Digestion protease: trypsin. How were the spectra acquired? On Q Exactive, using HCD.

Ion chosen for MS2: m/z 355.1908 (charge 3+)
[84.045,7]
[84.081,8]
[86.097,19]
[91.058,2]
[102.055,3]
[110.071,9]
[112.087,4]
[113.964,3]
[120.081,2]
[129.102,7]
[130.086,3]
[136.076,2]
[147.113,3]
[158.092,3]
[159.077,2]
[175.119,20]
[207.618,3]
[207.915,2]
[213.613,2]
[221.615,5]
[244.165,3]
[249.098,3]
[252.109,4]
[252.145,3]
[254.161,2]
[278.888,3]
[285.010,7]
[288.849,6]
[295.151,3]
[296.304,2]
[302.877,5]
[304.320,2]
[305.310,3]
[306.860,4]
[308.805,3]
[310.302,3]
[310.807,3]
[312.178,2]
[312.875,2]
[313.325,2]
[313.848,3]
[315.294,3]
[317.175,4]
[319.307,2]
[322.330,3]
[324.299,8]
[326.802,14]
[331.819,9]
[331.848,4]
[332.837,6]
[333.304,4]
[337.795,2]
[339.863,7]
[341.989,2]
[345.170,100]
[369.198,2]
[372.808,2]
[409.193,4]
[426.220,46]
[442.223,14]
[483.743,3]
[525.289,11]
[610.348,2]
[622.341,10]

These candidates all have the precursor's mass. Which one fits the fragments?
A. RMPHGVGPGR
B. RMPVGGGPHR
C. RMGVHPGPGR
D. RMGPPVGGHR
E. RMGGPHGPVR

D, peptide RMGPPVGGHR.

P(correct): 99%
Marked peaks: 110.071 imm. H, 112.087 imm. R-NH3, 158.092 y1-NH3, 175.119 y1, 213.613 y4++, 221.615 b4++, 252.109 int. GGH, 295.151 y2-NH3, 312.178 y2, 317.175 a3, 345.170 b3, 369.198 y3, 409.193 y4-NH3, 426.220 y4, 442.223 b4, 525.289 y5, 622.341 y6